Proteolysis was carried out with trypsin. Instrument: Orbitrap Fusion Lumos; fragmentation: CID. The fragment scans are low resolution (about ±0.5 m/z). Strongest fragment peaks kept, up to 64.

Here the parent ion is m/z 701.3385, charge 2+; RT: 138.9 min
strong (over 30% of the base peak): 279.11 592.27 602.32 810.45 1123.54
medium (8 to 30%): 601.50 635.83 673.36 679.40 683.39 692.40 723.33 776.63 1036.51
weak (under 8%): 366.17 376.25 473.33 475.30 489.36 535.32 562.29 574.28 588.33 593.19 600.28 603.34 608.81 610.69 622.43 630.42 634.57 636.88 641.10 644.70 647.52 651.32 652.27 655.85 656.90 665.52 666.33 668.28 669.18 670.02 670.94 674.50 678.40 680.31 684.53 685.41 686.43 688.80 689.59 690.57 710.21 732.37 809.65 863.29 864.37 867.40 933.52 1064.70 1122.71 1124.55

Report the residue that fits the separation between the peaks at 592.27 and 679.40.
Gap 87.13: serine (S), residue mass 87.03.

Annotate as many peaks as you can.
279.11 -> y2+ +PY, 366.17 -> y3+ +S, 592.27 -> y5+ +PE, 679.40 -> y6+ +S, 867.40 -> y8+ +ST, 535.32 -> b3+ +[+229.1629]-TGF, 622.43 -> b4+ +S, 723.33 -> b5+ +T, 810.45 -> b6+ +S, 1036.51 -> b8+ +PE, 1123.54 -> b9+ +S, 574.28 -> y5-H2O+, 692.40 -> prec-H2O++, 593.19 -> y5+ iso1, 680.31 -> y6+ iso1, 1124.55 -> b9+ iso1

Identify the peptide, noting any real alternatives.
#1 [+229.1629]-TGFSTSPESPY, 99%

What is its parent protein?
Protein arginine N-methyltransferase 1 (Prmt1, Q63009), residues 281 to 291; number of other genes with the same peptide: 1.

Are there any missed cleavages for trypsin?
None.

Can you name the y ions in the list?
y2, y3, y5, y6 and y8.